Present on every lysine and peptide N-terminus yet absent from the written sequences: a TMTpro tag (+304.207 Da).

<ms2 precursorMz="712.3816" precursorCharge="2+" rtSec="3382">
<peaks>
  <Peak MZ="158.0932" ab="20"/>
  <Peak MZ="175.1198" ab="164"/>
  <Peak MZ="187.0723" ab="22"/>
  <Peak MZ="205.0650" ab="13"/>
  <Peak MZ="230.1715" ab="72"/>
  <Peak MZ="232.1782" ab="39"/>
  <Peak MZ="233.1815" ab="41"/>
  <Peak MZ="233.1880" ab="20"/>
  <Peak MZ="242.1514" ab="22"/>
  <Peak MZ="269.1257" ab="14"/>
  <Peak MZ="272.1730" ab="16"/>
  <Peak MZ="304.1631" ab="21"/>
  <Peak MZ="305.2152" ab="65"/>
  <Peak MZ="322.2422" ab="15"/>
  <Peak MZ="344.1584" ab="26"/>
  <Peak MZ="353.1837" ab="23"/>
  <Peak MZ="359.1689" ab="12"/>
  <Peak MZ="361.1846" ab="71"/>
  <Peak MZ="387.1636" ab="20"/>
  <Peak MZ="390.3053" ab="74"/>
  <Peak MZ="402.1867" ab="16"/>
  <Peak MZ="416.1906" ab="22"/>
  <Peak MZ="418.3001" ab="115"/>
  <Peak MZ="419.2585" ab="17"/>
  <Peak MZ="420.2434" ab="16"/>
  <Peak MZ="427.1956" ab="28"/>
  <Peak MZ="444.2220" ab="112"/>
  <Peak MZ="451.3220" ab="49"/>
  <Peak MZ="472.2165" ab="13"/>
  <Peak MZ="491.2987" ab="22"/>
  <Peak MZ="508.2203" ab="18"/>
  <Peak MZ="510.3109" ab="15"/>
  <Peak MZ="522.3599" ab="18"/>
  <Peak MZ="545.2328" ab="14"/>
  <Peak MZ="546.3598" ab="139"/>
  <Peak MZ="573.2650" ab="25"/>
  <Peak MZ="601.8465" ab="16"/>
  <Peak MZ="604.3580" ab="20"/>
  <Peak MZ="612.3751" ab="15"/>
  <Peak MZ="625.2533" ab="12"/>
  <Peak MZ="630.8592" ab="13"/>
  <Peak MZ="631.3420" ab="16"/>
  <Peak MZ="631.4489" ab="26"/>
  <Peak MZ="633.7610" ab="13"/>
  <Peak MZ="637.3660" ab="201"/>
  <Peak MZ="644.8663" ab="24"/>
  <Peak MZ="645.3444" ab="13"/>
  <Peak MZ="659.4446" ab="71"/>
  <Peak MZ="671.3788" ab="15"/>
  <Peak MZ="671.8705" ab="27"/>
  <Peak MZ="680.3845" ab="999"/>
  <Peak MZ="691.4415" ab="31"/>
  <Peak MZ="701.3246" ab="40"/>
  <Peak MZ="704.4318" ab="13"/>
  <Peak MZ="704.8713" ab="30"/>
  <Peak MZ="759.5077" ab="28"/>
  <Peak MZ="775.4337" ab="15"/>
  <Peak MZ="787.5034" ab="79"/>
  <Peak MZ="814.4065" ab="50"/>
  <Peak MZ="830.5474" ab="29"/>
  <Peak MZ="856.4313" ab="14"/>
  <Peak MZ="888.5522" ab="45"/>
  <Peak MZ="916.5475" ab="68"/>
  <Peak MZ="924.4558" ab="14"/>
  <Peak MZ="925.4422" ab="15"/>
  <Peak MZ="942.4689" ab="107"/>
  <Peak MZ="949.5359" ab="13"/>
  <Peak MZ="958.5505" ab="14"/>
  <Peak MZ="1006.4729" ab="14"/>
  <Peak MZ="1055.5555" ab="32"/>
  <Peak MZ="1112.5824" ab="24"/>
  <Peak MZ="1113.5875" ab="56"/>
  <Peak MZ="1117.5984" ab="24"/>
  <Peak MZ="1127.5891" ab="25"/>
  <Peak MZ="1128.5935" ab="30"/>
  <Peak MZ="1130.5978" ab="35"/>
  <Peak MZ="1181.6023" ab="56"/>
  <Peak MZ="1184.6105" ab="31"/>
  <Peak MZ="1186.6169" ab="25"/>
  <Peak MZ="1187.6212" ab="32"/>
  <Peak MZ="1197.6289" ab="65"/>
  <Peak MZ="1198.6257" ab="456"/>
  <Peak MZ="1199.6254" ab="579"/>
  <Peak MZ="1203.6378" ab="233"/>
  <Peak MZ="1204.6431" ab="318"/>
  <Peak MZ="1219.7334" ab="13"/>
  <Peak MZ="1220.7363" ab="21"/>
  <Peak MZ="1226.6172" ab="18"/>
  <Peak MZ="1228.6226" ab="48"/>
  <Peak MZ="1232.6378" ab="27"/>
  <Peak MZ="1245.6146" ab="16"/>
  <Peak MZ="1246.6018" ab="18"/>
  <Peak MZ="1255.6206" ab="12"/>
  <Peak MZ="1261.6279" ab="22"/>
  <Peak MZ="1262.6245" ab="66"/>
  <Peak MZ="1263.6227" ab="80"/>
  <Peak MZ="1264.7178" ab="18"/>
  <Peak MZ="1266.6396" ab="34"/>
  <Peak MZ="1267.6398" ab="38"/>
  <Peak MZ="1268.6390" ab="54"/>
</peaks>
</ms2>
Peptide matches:
* IQLQEM[Oxidation]GER (99%)
Modified residues: oxidation on M6; Formula: C53[13C]7H103N15[15N]2O20S; Monoisotopic mass: 1422.7462 Da; Mass error: +1.7 ppm; Share of listed intensity explained: 40%; Protein: Nesprin-1 (Syne1, Q6ZWR6); Residues: 7837-7845; Species: Mus musculus; Order taken from the database: none
Peak labels: 175.1198: y1, 304.1631: y2, 361.1846: y3, 508.2203: y4, 1006.4729: y8, 418.3001: b1, 546.3598: b2, 659.4446: b3, 787.5034: b4, 916.5475: b5, 158.0932: y1-NH3, 344.1584: y3-NH3, 444.2220: y4-CH4SO, 573.2650: y5-CH4SO, 701.3246: y6-CH4SO, 814.4065: y7-CH4SO, 942.4689: y8-CH4SO, 390.3053: a1, 631.4489: a3, 759.5077: a4, 888.5522: a5, 680.3845: p-CH4SO++, 305.2152: intact tag

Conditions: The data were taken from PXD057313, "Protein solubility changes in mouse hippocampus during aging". The sample is from Mus musculus. Recorded for this sample: run type: fraction series; material: hippocampus; fraction: 40. The digesting enzyme was trypsin. The peptide ions were fragmented by HCD; the mass spectrometer was Orbitrap Exploris 480.